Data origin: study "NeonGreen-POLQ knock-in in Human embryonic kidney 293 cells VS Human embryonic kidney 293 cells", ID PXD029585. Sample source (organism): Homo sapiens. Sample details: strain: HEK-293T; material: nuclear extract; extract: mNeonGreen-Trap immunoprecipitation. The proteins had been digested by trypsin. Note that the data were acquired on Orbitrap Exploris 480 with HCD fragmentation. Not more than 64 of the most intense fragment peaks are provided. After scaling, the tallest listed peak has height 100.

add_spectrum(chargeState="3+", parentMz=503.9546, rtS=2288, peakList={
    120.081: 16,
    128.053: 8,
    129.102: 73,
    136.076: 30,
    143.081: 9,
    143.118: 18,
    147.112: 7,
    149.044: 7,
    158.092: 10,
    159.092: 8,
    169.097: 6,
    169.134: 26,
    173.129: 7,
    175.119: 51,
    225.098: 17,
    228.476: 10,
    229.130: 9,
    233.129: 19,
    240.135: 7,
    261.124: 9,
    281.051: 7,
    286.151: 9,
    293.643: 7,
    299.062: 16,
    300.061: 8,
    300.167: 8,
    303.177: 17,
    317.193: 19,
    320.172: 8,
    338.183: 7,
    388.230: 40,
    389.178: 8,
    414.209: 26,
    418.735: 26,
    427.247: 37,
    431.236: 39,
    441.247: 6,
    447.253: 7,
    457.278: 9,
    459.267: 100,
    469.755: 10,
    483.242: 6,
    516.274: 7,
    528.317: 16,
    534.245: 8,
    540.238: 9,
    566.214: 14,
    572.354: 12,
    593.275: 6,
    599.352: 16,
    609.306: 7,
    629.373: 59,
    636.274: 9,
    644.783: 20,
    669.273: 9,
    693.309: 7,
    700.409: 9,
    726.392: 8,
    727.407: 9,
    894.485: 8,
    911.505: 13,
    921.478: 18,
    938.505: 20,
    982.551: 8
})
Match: KGTGIAAQT[Dehydrated]AGIAAAAR
Chance of being right: 90%
Formula: C64H112N22O20
Precursor mass error: -0.2 ppm
Intensity explained: 45%
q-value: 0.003
Protein's organism: Homo sapiens
Observed mass: 1508.842 Da
Stretches of unproven order: K1-I5
Annotated peaks:
143.081	internal-AA
158.092	y1-NH3
169.097	b2-NH3
175.119	y1
229.130	y2-NH3
300.167	y3-NH3
317.193	y3
388.230	y4
441.247	b10++
447.253	y10-H2O++
457.278	b5
459.267	y5
469.755	b11++
528.317	b6
572.354	y6
599.352	b7
629.373	y7
700.409	y8
727.407	b8
894.485	y10-NH3
911.505	y10
921.478	b11-NH3
938.505	b11
982.551	y11